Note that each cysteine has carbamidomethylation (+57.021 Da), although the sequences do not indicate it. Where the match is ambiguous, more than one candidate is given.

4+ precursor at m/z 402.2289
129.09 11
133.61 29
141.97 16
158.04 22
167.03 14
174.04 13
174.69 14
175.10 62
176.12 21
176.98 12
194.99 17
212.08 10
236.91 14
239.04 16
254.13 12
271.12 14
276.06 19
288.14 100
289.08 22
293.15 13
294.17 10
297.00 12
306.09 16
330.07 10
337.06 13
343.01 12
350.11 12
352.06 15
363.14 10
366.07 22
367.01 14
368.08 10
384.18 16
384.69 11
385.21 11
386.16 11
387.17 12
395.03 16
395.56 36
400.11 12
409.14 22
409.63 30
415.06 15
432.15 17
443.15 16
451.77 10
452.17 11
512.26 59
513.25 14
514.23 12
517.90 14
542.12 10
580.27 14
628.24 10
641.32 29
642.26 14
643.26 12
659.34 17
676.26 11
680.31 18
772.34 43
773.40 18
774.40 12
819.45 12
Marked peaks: y1 +R = 175.10; y2 +L = 288.14; y6 2+ = 395.56; b2 +KM[+15.9949] = 276.06; b4 +VG = 432.15; b6 +FT = 680.31; b7 2+ +H = 409.63; y1-NH3 = 158.04; y2-NH3 = 271.12; y3-NH3 = 384.18; y4-NH3 = 512.26; y5-NH3 = 659.34; y4-NH3 isotope = 513.25
Ranked matches:
* KM[+15.9949]VGFTHIFQLLR: 99%
Modifications: oxidation on M2
Theoretical neutral mass: 1604.8861 Da
Explained intensity: 36%
Bond coverage: 6 of 12
Source protein: Phycobilisome linker polypeptide (Tery_4104, Q10XB2)
Neutral mass: 1604.886 Da

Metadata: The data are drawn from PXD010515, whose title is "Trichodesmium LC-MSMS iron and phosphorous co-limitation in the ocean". Derived from Trichodesmium erythraeum IMS101. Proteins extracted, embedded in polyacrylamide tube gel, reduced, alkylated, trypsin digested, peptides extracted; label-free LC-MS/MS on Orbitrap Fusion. Proteins were cut into peptides with trypsin. The instrument in this experiment was Orbitrap Fusion. Low-resolution MS/MS; allow 0.5 m/z on fragment masses.